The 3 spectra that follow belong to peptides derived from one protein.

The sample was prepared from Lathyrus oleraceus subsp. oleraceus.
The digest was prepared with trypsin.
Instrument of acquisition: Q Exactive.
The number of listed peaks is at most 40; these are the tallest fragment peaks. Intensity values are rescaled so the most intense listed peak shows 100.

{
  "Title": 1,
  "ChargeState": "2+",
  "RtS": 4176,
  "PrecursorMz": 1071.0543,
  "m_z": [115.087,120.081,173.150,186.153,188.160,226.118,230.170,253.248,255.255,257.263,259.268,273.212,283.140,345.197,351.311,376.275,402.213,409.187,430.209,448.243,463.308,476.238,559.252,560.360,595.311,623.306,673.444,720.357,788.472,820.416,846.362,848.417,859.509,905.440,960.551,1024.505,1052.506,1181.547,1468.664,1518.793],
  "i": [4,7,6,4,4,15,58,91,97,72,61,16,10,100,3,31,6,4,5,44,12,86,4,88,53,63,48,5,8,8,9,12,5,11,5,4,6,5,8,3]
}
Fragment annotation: imm. F = 120.081 | internal-PQ = 226.118 | whole tag = 230.170 | internal-PQG = 283.140 | b1 = 345.197 | y1 = 376.275 | internal-FPQG = 430.209 | a2 = 448.243 | y2 = 463.308 | b2 = 476.238 | internal-PQGFE = 559.252 | y3 = 560.360 | a3 = 595.311 | b3 = 623.306 | y4 = 673.444 | b4 = 720.357 | y5 = 788.472 | a5 = 820.416 | b5 = 848.417 | y6 = 859.509 | b6 = 905.440 | y7 = 960.551 | a7 = 1024.505 | b7 = 1052.506 | b8 = 1181.547 | b11 = 1468.664 | y12 = 1518.793
Matches:
* (tmt)-DMFPQGFETADLPSK(tmt): 0.99

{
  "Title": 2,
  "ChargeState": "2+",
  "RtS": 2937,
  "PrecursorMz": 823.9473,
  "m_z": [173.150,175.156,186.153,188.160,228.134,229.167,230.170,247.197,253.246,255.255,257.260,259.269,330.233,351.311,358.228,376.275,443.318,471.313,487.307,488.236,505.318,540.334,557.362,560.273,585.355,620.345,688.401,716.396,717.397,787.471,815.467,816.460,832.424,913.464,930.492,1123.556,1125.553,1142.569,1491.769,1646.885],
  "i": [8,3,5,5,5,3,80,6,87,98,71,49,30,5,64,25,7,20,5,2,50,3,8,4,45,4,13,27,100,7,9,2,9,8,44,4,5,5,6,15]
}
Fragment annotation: internal-LN = 228.134 | whole tag = 230.170 | a1 = 330.233 | b1 = 358.228 | y1 = 376.275 | a2 = 443.318 | b2 = 471.313 | y2-H2O = 487.307 | y2 = 505.318 | a3 = 557.362 | b3 = 585.355 | y3 = 620.345 | a4 = 688.401 | b4 = 716.396 | y4 = 717.397 | a5 = 787.471 | b5 = 815.467 | y5 = 832.424 | b6-NH3 = 913.464 | b6 = 930.492 | b8-NH3 = 1125.553 | b8 = 1142.569 | p = 1646.885
Matches:
* (tmt)-QLNMVDPDEK(tmt): 0.99

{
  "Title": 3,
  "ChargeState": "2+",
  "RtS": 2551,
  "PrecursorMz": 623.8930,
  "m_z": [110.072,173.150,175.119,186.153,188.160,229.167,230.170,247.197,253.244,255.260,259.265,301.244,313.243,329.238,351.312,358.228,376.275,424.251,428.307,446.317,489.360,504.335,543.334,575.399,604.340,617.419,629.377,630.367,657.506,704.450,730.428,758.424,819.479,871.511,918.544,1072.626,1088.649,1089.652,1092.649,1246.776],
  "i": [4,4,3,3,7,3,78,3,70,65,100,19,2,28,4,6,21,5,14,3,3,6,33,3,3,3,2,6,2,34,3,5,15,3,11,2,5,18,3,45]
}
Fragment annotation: whole tag = 230.170 | a1 = 301.244 | b1 = 329.238 | y1 = 376.275 | b2 = 428.307 | y2 = 504.335 | b3 = 543.334 | y3 = 617.419 | b4 = 630.367 | y4 = 704.450 | y5 = 819.479 | b6 = 871.511 | y6 = 918.544 | p = 1246.776
Matches:
* (tmt)-VVDSLQK(tmt): 0.99

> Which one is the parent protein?
thioredoxin-dependent peroxiredoxin (KIW84_072235, A0A9D4ZWX1, Pisum sativum).

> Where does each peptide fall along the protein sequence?
QLNMVDPDEK (119-128), VVDSLQK (168-174), DMFPQGFETADLPSK (205-219).

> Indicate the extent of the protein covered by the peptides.
Sequence coverage: 32/228 residues, 14%.